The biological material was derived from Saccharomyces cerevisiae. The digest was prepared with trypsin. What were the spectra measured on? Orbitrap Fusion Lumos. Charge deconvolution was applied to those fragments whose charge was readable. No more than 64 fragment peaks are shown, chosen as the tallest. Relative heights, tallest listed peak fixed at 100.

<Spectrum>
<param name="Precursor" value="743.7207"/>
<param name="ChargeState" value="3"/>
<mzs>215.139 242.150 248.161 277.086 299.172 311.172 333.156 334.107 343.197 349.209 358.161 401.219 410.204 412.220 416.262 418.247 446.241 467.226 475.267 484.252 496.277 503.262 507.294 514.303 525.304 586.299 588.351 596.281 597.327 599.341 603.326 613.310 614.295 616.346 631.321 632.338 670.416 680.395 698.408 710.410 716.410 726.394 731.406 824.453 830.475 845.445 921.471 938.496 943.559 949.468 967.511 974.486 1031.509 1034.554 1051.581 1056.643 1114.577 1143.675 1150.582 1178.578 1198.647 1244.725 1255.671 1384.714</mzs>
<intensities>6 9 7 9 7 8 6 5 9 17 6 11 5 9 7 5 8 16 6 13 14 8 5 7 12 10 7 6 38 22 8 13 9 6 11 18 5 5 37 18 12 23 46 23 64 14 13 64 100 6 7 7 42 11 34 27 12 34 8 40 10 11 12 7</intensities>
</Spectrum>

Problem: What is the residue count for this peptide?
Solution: 19 amino acid residues.

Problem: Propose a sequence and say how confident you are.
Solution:
  KLDEIVM(+15.99)EGFLNNLTFTTK, 99%

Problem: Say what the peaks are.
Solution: 215.139 [internal LT]; 248.161 [y2]; 277.086 [internal M(+15.99)E]; 334.107 [internal M(+15.99)EG]; 349.209 [y3]; 358.161 [internal LDE]; 496.277 [y4]; 597.327 [y5]; 599.341 [b5]; 670.416 [a6]; 680.395 [b6-H2O]; 698.408 [b6]; 710.410 [y6]; 824.453 [y7]; 845.445 [b7]; 921.471 [y8-NH3]; 938.496 [y8]; 967.511 [b9-CH4SO]; 974.486 [b8]; 1031.509 [b9]; 1034.554 [y9-NH3]; 1051.581 [y9]; 1114.577 [b10-CH4SO]; 1150.582 [a10]; 1178.578 [b10]; 1198.647 [y10]; 1255.671 [y11]; 1384.714 [y12]

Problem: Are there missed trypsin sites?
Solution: Uncut after K1; total 1.